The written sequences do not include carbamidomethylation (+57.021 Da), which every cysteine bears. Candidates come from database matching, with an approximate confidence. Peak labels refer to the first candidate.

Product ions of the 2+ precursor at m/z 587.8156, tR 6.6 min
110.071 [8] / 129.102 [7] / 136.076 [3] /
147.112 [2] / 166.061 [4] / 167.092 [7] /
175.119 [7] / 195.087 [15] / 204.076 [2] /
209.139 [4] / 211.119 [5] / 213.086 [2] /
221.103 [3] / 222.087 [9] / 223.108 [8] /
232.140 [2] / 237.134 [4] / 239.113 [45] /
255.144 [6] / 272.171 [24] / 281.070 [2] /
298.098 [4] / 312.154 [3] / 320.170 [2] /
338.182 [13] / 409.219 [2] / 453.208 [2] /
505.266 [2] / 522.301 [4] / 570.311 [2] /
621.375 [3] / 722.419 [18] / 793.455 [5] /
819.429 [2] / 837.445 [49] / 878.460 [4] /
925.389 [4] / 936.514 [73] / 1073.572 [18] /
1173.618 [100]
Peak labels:
110.07	imm. H
136.08	imm. Y
175.12	y1
209.14	HV-CO internal
211.12	a2
221.10	b2-H2O
237.13	HV internal
239.11	b2
320.17	b3-H2O
338.18	b3
409.22	y3
453.21	b4
522.30	y4
621.38	y5
722.42	y6
819.43	b8-H2O
837.45	b8
936.51	y8
1073.57	y9
What it could be:
* THVDTVLAYR (0.99)
Molecular formula: C52H83N15O16
Theoretical neutral mass: 1173.6142 Da
Mass error: +2.1 ppm
Bonds covered: 9 of 9
Measured neutral mass: 1173.617 Da
Residues whose order the peaks leave open: none

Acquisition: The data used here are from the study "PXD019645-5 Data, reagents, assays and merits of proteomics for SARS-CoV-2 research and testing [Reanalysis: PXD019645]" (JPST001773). Cell lysate digested and fractionated offline (about 48 fractions); fractions analysed by LC-MS/MS on an Orbitrap Fusion Lumos, processed with MaxQuant. The proteins had been digested by trypsin. Measurements were performed with Orbitrap Fusion Lumos as the instrument.